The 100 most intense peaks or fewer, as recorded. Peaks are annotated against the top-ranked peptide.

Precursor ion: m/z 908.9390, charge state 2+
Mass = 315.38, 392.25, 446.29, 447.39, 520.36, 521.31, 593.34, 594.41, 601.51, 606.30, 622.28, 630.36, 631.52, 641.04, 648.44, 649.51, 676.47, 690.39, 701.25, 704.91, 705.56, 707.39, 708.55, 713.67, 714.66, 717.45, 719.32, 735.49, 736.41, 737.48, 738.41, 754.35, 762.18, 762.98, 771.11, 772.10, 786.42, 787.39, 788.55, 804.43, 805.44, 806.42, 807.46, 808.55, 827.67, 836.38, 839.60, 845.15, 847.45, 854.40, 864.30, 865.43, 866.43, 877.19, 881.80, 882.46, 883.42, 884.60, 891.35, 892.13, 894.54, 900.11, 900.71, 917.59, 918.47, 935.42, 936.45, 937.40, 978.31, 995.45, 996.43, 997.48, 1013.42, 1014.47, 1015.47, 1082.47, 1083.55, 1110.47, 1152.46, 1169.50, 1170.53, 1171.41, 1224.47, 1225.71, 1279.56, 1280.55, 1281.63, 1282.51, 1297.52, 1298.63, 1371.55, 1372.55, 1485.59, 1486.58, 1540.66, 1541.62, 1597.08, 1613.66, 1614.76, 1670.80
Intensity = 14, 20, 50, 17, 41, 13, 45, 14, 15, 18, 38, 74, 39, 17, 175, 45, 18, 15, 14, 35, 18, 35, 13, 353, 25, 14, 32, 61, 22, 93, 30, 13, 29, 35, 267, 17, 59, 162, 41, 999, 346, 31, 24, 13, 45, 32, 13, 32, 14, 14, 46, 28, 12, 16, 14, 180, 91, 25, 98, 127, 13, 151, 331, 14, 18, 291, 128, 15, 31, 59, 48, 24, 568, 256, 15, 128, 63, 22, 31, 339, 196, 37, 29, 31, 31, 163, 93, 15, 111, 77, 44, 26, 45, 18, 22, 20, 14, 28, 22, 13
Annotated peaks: 446.29 = y4+ | 593.34 = y5+ +F | 804.43 = y7+ +PN | 935.42 = y8+ +M | 1082.47 = y9+ +F | 1169.50 = y10+ +S | 1297.52 = y11+ +Q | 713.67 = y12++ +K | 1540.66 = y13+ +D | 771.11 = y13++ | 392.25 = b3+ +YID | 520.36 = b4+ +K | 648.44 = b5+ +Q | 735.49 = b6+ +S | 882.46 = b7+ +F | 1013.42 = b8+ +M | 1110.47 = b9+ +P | 1224.47 = b10+ +N | 1371.55 = b11+ +F | 1485.59 = b12+ +N | 1613.66 = b13+ +Q | 786.42 = y7-H2O+ | 787.39 = y7-NH3+ | 1152.46 = y10-NH3+ | 1279.56 = y11-H2O+ | 1280.55 = y11-NH3+ | 630.36 = b5-H2O+ | 995.45 = b8-H2O+ | 900.11 = precursor-H2O++ | 900.71 = precursor-NH3++ | 447.39 = y4+ 13C | 521.31 = b4+ 13C | 594.41 = y5+ 13C | 631.52 = b5-H2O+ 13C | 649.51 = b5+ 13C | 736.41 = b6+ 13C | 788.55 = y7-NH3+ 13C | 805.44 = y7+ 13C | 883.42 = b7+ 13C | 936.45 = y8+ 13C | 1014.47 = b8+ 13C | 1083.55 = y9+ 13C | 1170.53 = y10+ 13C | 1281.63 = y11-NH3+ 13C | 1298.63 = y11+ 13C | 1372.55 = b11+ 13C | 1486.58 = b12+ 13C | 1541.62 = y13+ 13C | 1614.76 = b13+ 13C
Ranked matches:
* YIDKQSFMPNFNQGK - 0.99
Formula: C82H121N21O24S | Calculated monoisotopic mass: 1815.8614 Da | Share of listed intensity explained: 82% | Bond coverage: 12 of 14 | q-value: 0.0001 | Measured neutral mass: 1815.863 Da | Residues whose order the peaks leave open: Y1-I2, G14-K15

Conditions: Species in the dataset: Bathymodiolus thermophilus and Bathymodiolus azoricus. The sample: material: gill tissue. Enzyme used for proteolysis: trypsin. Fragment m/z values are accurate only to about 0.5.